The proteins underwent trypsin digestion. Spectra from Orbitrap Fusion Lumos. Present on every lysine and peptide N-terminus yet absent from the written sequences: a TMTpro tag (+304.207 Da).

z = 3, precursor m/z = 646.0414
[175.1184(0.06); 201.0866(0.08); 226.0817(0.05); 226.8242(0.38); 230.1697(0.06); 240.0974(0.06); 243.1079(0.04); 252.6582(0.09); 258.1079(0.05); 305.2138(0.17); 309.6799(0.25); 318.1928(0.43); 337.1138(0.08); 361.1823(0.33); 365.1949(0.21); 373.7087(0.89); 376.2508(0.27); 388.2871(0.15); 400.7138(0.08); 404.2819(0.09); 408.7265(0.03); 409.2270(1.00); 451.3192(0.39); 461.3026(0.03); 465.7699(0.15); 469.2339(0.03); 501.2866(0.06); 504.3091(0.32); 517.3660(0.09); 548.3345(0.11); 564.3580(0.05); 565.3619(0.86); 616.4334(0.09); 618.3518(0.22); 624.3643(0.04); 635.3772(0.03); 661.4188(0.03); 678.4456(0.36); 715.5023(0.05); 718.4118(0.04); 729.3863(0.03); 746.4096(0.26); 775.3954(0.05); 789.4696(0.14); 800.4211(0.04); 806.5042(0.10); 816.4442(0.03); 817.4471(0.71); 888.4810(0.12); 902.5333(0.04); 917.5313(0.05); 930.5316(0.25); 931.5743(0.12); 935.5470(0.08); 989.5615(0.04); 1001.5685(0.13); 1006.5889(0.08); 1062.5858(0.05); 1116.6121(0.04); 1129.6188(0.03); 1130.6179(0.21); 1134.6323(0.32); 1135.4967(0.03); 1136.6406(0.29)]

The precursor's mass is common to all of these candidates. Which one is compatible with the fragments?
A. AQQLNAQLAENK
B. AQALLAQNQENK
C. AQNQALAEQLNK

Choice C (AQNQALAEQLNK). Matched ions (b and y): 6 for A, 4 for B and 14 for C.

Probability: 0.99
Peak labels:
* 565.36 = y2
* 817.45 = b5
* 451.32 = y1
* 678.45 = y3
* 504.31 = b2
* 376.25 = b1
* 746.41 = b4
* 930.53 = b6
* 618.35 = b3
* 1130.62 = b8
* 305.21 = whole tag
* 1001.57 = b7
* 548.33 = y2-17
* 806.50 = y4
* 935.55 = y5
* 1006.59 = y6
* 201.09 = internal-AE
* 240.10 = internal-EQ-18
* 258.11 = internal-EQ
* 917.53 = y5-18
* 800.42 = b5-17
* 243.11 = internal-QN
* 989.56 = y6-17
* 718.41 = a4
* 902.53 = a6
* 729.39 = b4-17
* 661.42 = y3-17